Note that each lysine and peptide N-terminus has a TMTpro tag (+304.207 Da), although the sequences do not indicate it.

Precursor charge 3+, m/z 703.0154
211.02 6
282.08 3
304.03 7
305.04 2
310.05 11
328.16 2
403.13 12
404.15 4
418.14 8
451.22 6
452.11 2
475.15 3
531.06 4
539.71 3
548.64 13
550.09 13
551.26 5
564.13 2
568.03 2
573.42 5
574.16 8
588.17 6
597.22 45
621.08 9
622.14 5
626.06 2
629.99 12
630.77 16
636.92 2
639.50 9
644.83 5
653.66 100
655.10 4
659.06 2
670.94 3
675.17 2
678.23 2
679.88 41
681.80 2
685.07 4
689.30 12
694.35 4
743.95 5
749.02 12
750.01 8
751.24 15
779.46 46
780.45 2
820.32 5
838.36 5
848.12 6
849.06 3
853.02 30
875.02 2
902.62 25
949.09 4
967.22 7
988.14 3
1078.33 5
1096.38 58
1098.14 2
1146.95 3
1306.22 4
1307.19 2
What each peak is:
m/z 304.03: y2 +ER
m/z 403.13: y3 +V
m/z 550.09: y4 +F
m/z 621.08: y5 +A
m/z 749.02: y6 +Q
m/z 848.12: y7 +V
m/z 574.16: b7++
m/z 630.77: b8++ +L
m/z 679.88: b9++ +V
m/z 743.95: b10++ +Q
m/z 779.46: b11++ +A
m/z 853.02: b12++ +F
m/z 902.62: b13++ +V
m/z 404.15: y3 M+1
m/z 551.26: y4 M+1
m/z 622.14: y5 M+1
m/z 849.06: y7 M+1
Best match: TYEGM[Oxidation]EDLVQAFVER - high, 99%
Modifications: oxidation on M5 | Elemental formula: C86[13C]7H144N20[15N]2O31S | Theoretical neutral mass: 2106.0264 Da | Mass error: -1.0 ppm | Matched intensity: 37% | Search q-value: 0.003 | Observed mass: 2106.024 Da | Order not fixed by the main ion series: T1-D7, E14-R15

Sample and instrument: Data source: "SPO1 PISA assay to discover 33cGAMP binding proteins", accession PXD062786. Organism: Bacillus phage SPO1. Recorded for this sample: material: phage-infected cell lysate; extract: soluble protein after heat treatment (PISA); multiplexed conditions: buffer control, 3′3′-cGAMP 200 µM, 3′3′-cGG 200 µM; heat gradient 48–58 °C. The proteins had been digested by trypsin. Instrument: Orbitrap Eclipse; fragmentation: CID. Fragments were measured at unit resolution, so match them within 0.5 m/z.